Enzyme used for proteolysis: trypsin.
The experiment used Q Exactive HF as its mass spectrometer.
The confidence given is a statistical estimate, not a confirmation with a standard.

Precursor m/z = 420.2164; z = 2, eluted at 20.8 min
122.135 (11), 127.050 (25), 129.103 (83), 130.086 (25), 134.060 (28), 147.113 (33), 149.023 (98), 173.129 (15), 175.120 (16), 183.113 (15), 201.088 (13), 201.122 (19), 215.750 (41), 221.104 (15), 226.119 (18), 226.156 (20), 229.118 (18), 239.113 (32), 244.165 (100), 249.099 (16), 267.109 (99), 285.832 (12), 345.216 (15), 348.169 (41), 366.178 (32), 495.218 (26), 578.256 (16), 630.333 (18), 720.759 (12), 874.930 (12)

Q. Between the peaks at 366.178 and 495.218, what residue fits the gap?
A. Subtraction gives 129.040, which matches the residue mass of glutamate (E) (129.043).

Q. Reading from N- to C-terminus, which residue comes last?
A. Lysine [K].

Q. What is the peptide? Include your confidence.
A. HEVETPK
P(correct): 0.98

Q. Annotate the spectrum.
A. 129.103 y1-H2O; 130.086 y1-NH3; 147.113 y1; 226.156 y2-H2O; 229.118 y4-NH3++; 239.113 a2; 244.165 y2; 249.099 b2-H2O; 267.109 b2; 345.216 y3; 348.169 b3-H2O; 366.178 b3; 495.218 b4; 578.256 b5-H2O